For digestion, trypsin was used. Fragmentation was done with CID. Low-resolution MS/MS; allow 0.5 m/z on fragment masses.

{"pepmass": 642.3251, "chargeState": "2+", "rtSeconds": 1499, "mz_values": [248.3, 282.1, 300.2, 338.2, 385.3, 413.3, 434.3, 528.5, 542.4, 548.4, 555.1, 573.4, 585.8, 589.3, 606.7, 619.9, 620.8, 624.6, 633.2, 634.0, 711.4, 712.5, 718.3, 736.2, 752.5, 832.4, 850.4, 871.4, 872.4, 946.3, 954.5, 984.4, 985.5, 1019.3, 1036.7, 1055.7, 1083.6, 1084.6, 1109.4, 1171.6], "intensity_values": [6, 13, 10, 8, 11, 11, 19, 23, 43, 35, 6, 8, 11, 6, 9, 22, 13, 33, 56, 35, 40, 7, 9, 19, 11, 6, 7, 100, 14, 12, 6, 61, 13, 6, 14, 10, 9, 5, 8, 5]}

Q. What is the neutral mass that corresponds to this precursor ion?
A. Subtract 1.00728 from the m/z and multiply the result by 2: 1282.636 Da.

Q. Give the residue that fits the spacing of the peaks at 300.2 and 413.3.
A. Observed 113.1, residue mass 113.1, matched to leucine or isoleucine (L/I).

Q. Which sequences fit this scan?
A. ISVLC[+57.0215]YNGETK
P(correct): 90%
Competing matches: nothing close

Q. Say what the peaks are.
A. 248.3 is y2; 282.1 is b3-H2O; 300.2 is b3; 385.3 is a4; 413.3 is b4; 434.3 is y4; 542.4 is y9^2+; 548.4 is y5; 573.4 is b5; 585.8 is y10^2+; 633.2 is parent-H2O^2+; 711.4 is y6; 712.5 is y6 isotope; 832.4 is b7-H2O; 850.4 is b7; 871.4 is y7; 872.4 is y7 isotope; 984.4 is y8; 985.5 is y8 isotope; 1083.6 is y9; 1084.6 is y9 isotope

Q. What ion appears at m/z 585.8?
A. The peak at m/z 585.8 belongs to y10^2+, i.e. the last 10 residues (SVLCYNGETK), charge 2+.

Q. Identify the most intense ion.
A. What appears at m/z 871.4 is y7, namely the last 7 residues (CYNGETK), charge 1+.

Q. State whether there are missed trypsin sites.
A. None present.